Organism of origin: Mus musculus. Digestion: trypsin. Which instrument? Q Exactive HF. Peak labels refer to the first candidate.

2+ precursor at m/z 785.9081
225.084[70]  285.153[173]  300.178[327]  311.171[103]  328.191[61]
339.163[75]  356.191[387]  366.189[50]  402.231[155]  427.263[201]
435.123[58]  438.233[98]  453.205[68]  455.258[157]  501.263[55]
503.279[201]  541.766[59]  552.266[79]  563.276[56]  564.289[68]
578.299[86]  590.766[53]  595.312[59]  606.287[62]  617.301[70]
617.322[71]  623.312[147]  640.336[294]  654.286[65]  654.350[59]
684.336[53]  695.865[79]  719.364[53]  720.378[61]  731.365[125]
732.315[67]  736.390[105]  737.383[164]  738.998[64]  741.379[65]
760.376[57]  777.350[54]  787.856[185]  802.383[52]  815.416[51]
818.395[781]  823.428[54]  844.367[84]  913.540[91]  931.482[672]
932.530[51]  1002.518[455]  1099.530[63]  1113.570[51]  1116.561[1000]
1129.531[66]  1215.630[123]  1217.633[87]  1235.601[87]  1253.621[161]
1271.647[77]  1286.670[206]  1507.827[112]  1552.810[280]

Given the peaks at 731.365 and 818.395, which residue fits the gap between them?
Gap 87.030: serine (S), residue mass 87.032.

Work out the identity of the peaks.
[(402.231, "y4"), (503.279, "y5"), (617.322, "y6"), (731.365, "y7"), (818.395, "y8"), (931.482, "y9"), (1002.518, "y10"), (1116.561, "y11"), (1215.630, "y12"), (1286.670, "y13"), (285.153, "b3"), (356.191, "b4"), (455.258, "b5"), (640.336, "b7"), (1099.530, "y11-17"), (339.163, "b4-17"), (438.233, "b5-17"), (552.266, "b6-17"), (623.312, "b7-17"), (736.390, "b8-17"), (823.428, "b9-17"), (1253.621, "b13-17"), (427.263, "a5")]

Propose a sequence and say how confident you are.
#1 GNLAVNALSNNTTPGK: confident, 98%

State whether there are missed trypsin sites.
None.